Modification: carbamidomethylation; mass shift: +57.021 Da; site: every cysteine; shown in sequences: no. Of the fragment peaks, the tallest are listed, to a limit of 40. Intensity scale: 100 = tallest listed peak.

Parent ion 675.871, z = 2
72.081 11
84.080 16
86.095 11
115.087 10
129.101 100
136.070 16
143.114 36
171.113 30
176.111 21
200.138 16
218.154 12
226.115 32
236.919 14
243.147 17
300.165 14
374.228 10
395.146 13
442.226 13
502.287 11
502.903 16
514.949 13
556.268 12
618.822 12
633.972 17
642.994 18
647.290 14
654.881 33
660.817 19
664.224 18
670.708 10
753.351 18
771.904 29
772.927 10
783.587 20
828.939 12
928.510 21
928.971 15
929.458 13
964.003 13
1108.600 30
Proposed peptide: [Carbamyl]-AKPTDIFGFLAK - 30%; AK[Carbamyl]PTDIFGFLAK - 5%; none of these - 65%
The fragments leave the site open.
Fragment matches for the leading candidate:
* 84.080 = imm K-NH3
* 86.095 = imm L/I
* 129.101 = y1-H2O
* 200.138 = y2-H2O
* 218.154 = y2
* 226.115 = b2-NH3
* 243.147 = b2
* 556.268 = b5
* 1108.600 = y10

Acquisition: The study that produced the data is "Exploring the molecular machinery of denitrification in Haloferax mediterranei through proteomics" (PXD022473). The material is from Haloferax mediterranei ATCC 33500. Experimental condition: strain: R-4 (ATCC 33500); material: membrane fraction (detergent micelles); genotype: wild type; treatment: anaerobic with 50 mM nitrate (denitrifying); time: 6 days anaerobic incubation; medium: 20% salt water with 0.5% yeast extract; extract: Triton X-100 solubilised membrane proteins; method: reversed-phase peptide LC, positive ESI QTOF, Auto MS/MS. Proteins were subjected to digestion with trypsin. Precursors were fragmented using CID.